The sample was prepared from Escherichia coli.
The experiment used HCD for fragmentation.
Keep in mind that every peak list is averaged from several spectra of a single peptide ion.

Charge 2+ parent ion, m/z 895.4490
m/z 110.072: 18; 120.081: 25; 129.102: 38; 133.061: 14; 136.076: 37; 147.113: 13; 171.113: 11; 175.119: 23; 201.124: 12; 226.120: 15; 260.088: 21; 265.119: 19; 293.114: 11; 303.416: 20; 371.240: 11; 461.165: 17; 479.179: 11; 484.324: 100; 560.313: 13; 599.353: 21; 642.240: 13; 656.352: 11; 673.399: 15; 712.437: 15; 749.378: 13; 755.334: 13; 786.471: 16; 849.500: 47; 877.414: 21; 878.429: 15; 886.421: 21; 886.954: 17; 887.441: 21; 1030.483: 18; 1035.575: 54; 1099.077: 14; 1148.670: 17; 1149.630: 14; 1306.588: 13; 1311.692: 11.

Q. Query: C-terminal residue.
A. Leucine or isoleucine (L/I)

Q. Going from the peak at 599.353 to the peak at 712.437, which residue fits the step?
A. With a residue mass of 113.084, leucine or isoleucine (L/I) matches the gap of 113.084.

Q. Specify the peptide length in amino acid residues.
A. Residues: 14.

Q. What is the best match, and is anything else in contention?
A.
- EYADYIWHIDPVRL | 0.99

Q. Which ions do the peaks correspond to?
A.
484.324 → y(4)
1035.575 → y(8)
849.500 → y(7)
136.076 → Imm-Y
887.441 → precursor-NH3^2 M+1
599.353 → y(5)
265.119 → a(2)
110.072 → Imm-H
886.954 → precursor-NH3^2
461.165 → b(4)-H2O
1148.670 → y(9)
712.437 → y(6)
1306.588 → b(10)
642.240 → b(5)
755.334 → b(6)
656.352 → y(10)^2
1311.692 → y(10)
479.179 → b(4)
293.114 → b(2)

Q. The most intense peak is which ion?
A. The peak at m/z 484.324 is y(4): the last 4 residues (PVRL), charge 1+.

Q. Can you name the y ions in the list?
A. y4, y5, y6, y7, y8, y9 and y10.